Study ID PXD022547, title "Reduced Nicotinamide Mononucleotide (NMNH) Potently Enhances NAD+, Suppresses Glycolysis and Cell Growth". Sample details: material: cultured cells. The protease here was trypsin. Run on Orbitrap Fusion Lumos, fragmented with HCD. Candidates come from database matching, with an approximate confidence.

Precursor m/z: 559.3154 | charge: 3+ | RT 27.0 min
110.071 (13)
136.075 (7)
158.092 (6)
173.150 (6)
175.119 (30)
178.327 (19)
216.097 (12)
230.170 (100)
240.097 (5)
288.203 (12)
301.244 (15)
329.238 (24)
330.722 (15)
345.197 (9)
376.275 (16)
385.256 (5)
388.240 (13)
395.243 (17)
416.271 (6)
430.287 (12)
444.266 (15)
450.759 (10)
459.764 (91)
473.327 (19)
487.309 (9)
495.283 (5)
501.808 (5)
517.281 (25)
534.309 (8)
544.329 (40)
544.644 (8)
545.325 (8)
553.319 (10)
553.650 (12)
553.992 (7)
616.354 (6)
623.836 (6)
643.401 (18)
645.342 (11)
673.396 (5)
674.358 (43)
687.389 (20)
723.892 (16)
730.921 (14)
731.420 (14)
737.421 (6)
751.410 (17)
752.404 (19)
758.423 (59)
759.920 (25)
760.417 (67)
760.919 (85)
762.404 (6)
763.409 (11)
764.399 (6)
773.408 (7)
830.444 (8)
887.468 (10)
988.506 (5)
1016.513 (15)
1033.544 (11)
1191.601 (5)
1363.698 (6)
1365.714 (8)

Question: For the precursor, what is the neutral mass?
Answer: 1674.924 Da; that is (m/z − 1.00728) times 3.

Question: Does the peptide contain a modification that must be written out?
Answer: Yes, the peptide bears a TMT 6/10/11-plex tag on the N-terminus and a TMT 6/10/11-plex tag on K8.

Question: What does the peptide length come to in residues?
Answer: A total of 10 residues.

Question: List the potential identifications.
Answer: (+229.16)-VTNVDEEK(+229.16)QR 0.99

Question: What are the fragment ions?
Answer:
intact tag: 230.17
y5^2+: 459.76
b5: 758.42
y9^2+: 674.36
b3: 544.33
y1: 175.12
y6^2+: 517.28
b1: 329.24
b8^2+: 687.39
b4: 643.40
y4^2+: 395.24
b9^2+: 751.41
y3^2+: 330.72
b7: 1016.51
a1: 301.24
b2: 430.29
internal-TN: 216.10
p-H2O^3+ M+1: 553.65
y6: 1033.54
b6: 887.47
p-H2O^3+: 553.32
y5-H2O^2+: 450.76
internal-EK(+229.16): 487.31
y1-NH3: 158.09
internal-EEK(+229.16): 616.35
y8^2+: 623.84

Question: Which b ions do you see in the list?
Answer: b1, b2, b3, b4, b5, b6, b7, b8 and b9.

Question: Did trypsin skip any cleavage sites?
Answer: Uncut after K8; total 1.

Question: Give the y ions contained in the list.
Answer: y1, y3, y4, y5, y6, y8 and y9.

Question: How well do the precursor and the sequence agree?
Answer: m/z calculated: 559.3175. Resulting error: -3.7 ppm.